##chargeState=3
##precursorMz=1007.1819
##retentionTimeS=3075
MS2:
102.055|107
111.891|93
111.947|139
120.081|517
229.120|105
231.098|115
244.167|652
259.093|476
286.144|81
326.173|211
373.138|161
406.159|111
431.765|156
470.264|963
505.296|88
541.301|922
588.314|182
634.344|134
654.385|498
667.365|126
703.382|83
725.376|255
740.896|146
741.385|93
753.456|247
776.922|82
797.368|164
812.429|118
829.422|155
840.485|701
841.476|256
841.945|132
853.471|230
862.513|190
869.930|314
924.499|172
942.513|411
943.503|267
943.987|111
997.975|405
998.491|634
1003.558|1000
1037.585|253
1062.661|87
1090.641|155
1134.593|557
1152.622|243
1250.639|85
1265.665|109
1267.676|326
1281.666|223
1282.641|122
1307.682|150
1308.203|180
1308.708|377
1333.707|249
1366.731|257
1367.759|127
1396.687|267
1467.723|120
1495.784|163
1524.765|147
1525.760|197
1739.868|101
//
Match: EEFPGLRIPLDVEGADFMYSVIAPEPK
Conf.: 0.99
Other candidates: nothing close
Elemental formula: C139H211N31O42S | Precursor mass error: +6.3 ppm | Explained intensity: 65% | Cleavages seen: 18 of 26 | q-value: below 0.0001 | Measured neutral mass: 3018.524 Da
Explained peaks: 244.167 y2, 470.264 y4, 541.301 y5, 654.385 y6, 753.456 y7, 840.485 y8, 1003.558 y9, 1134.593 y10, 1281.666 y11, 1396.687 y12, 1467.723 y13, 1524.765 y14, 1307.682 y24^2, 259.093 b2, 406.159 b3, 829.422 b7, 942.513 b8, 1267.676 b11, 634.344 b11^2, 1366.731 b12, 1495.784 b13, 812.429 b15^2, 869.930 b16^2, 924.499 b8-18, 1250.639 b11-17, 102.055 a1, 231.098 a2, 229.120 int. LD, 286.144 int. VEG, 326.173 int. PLD, 373.138 int. EGAD, 120.081 imm(F), 1525.760 y14 iso1

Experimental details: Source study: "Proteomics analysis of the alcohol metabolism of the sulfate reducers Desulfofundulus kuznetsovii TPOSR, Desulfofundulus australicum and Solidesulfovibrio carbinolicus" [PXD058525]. Cleaved with trypsin. Data were collected with HCD fragmentation on Orbitrap Exploris 480.